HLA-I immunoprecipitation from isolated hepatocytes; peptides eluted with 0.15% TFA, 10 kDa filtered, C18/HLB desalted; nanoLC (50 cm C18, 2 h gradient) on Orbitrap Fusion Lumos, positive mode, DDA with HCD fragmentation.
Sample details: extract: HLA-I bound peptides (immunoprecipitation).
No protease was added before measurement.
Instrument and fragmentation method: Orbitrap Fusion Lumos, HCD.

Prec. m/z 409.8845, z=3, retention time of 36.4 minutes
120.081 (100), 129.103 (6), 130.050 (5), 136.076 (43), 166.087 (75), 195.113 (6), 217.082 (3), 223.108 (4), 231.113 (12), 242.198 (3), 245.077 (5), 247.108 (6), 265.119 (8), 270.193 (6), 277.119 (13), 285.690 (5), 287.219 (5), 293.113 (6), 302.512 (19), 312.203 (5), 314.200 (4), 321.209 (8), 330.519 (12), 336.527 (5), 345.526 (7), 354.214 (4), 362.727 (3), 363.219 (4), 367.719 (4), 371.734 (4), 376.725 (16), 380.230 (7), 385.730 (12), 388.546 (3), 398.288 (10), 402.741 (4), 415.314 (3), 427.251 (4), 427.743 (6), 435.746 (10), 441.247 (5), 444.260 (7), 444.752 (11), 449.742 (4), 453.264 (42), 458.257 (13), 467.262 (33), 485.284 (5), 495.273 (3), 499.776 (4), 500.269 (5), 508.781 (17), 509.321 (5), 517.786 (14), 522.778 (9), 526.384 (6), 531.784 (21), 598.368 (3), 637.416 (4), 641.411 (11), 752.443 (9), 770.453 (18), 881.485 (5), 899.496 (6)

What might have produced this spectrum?
RLKKDEYEF [0.99]

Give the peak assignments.
y1 166.087
b2 270.193
b3 398.288
b4 526.384
b5 641.411
b5^2 321.209
b6 770.453
b6^2 385.730
b7^2 467.262
b8^2 531.784
y2-H2O 277.119
b5-H2O^2 312.203
b6-H2O 752.443
b6-H2O^2 376.725
b7-H2O^2 458.257
b8-H2O^2 522.778
a2 242.198
int(DE-CO) 217.082
int(DE) 245.077
int(EY-CO) 265.119
int(EY) 293.113
imm F 120.081
imm Y 136.076